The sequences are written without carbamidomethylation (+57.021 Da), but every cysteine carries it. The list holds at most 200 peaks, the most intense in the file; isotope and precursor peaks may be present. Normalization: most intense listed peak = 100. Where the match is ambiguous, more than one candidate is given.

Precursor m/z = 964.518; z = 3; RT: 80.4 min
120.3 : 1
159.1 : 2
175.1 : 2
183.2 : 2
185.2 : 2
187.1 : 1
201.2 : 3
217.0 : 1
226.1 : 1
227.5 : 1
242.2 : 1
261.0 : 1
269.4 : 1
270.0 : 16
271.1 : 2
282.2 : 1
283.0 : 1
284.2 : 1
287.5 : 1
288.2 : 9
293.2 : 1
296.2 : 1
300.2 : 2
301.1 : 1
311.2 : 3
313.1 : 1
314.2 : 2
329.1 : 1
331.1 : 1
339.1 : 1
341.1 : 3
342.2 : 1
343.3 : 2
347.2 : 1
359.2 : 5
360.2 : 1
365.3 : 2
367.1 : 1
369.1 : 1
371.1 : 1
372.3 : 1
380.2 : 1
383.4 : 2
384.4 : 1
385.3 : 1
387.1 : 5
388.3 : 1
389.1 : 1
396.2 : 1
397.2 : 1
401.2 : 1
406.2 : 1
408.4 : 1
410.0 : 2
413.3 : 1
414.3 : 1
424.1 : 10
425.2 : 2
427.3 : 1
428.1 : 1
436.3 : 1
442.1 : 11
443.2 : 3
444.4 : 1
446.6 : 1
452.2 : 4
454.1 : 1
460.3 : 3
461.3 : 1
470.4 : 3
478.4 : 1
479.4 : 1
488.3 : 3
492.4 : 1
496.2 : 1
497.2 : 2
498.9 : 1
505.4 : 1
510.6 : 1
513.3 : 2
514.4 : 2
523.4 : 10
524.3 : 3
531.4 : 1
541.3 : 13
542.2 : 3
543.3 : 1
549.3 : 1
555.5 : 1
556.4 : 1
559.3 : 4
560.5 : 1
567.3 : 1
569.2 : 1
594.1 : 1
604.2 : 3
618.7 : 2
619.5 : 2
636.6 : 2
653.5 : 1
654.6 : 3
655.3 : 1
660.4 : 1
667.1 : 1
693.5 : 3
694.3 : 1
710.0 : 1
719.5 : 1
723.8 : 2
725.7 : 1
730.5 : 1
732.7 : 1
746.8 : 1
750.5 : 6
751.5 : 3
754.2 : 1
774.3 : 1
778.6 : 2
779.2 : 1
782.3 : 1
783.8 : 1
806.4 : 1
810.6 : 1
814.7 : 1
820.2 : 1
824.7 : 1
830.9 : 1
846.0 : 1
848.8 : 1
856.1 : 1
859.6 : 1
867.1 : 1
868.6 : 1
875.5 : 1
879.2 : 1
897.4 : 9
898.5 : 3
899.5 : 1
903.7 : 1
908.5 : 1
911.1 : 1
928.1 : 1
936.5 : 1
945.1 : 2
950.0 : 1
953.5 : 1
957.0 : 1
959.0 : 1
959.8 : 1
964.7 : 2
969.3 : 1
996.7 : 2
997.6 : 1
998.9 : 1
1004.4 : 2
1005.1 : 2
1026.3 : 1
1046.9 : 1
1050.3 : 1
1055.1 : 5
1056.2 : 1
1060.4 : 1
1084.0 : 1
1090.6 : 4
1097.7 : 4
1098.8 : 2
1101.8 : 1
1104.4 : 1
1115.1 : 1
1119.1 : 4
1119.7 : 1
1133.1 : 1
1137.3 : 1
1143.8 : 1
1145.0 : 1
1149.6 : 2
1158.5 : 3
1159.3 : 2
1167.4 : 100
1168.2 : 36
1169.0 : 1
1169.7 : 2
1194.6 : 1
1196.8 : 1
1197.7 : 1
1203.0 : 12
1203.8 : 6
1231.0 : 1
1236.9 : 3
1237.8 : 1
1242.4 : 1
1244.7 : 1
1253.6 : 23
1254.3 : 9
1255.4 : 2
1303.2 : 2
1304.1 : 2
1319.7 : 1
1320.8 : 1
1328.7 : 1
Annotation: 270.0 [b3-H2O], 288.2 [b3], 359.2 [a4], 387.1 [b4], 388.3 [b4 isotope], 460.3 [a5], 470.4 [b5-H2O], 488.3 [b5], 541.3 [b6-H2O], 542.2 [b6-H2O isotope], 559.3 [b6], 560.5 [b6 isotope], 693.5 [y7], 750.5 [y8], 751.5 [y8 isotope], 897.4 [y9], 898.5 [y9 isotope], 996.7 [y10], 997.6 [y10 isotope], 1097.7 [y11], 1098.8 [y11 isotope], 1167.4 [y23^2], 1203.0 [y24^2], 1253.6 [y25^2]
Shortlist:
* SSLVTAPGATTRPQSQLVTVFGGSGFLGR, high, 99%
Chemical formula: C127H207N37O40 | Monoisotopic mass: 2890.5301 Da

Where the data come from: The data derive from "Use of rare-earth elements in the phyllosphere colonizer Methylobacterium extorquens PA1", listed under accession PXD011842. Species sampled: Methylorubrum extorquens PA1. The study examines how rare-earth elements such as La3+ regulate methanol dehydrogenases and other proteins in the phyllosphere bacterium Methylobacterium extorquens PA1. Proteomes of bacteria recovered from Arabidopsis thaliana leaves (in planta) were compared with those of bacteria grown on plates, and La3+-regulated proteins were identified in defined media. The sample: strain: PA1; material: bacterial cells. Enzyme: trypsin. Fragment spectra were generated by HCD and measured on Orbitrap Fusion. Fragments were measured at unit resolution, so match them within 0.5 m/z.